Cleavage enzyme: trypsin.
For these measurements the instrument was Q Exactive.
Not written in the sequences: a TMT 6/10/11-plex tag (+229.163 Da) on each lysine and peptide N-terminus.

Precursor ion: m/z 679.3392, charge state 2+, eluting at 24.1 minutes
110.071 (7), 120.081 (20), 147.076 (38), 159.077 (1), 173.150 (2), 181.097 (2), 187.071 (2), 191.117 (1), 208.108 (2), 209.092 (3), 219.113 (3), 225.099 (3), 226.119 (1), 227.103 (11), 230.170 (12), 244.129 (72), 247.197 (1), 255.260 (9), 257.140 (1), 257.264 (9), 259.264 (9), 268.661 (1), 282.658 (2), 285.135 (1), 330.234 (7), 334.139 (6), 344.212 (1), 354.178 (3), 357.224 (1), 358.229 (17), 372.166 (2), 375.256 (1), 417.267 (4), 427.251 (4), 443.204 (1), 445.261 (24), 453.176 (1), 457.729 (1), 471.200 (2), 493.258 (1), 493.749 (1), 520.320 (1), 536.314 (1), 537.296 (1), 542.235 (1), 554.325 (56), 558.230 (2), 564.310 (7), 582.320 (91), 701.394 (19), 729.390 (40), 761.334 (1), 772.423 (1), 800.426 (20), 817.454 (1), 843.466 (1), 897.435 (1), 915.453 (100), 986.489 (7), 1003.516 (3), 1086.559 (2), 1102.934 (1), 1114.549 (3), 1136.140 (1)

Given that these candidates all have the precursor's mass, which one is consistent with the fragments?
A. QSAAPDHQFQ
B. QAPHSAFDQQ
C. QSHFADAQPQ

C
Series b and y, matched ions: 3 for A, 2 for B and 11 for C.

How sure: firm
Peak labels:
y1	147.08
y2	244.13
b1	358.23
b2	445.26
b3	582.32
b4	729.39
b5	800.43
b6	915.45
b7	986.49
b7^2	493.75
b8	1114.55
y2-18	226.12
y2-17	227.10
y3-18	354.18
b2-18	427.25
b3-18	564.31
b6-18	897.44
a1	330.23
a2	417.27
a3	554.33
a4	701.39
a8	1086.56
internal AD-28	159.08
internal AD	187.07
internal FA-28	191.12
internal FA	219.11
internal SH	225.10
internal HF-28	257.14
internal HF	285.14
internal FAD	334.14
internal SHF	372.17
internal SHFA	443.20
internal HFAD	471.20
Imm-H	110.07
Imm-F	120.08
whole tag	230.17